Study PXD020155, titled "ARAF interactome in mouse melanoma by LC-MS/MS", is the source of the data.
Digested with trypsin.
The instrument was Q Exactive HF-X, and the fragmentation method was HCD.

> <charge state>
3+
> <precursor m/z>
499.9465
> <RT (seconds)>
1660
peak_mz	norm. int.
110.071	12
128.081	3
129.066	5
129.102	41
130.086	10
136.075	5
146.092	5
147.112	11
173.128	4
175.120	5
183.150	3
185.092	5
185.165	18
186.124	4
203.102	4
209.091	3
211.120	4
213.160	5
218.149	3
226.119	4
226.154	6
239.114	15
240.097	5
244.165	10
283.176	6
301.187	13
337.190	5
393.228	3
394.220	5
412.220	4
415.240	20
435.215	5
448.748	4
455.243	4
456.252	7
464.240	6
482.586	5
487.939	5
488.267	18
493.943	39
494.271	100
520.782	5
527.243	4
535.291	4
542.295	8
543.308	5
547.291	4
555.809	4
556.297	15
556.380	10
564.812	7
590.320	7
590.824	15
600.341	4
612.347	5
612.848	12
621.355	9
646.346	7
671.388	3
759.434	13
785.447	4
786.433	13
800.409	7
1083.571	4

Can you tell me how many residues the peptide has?
A total of 13 residues.

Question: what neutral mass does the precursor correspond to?
1496.818 Da; that is (m/z − 1.00728) times 3.

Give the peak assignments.
| m/z | ion |
|---|---|
| 175.12 | y1 +R |
| 337.19 | y6++ |
| 415.24 | y7++ +R |
| 564.81 | y10++ +ALD |
| 621.36 | y11++ +I |
| 448.75 | b8++ |
| 464.24 | y8-NH3++ |
| 520.78 | y9-NH3++ |
| 555.81 | y10-H2O++ |
| 556.30 | y10-NH3++ |
| 612.35 | y11-H2O++ |
| 612.85 | y11-NH3++ |
| 239.11 | b2-H2O |
| 240.10 | b2-NH3 |
| 493.94 | precursor-H2O+++ |
| 494.27 | precursor-NH3+++ |
| 456.25 | internal ALDR |

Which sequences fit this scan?
QQIALDRAERAAR
Est. probability: 99%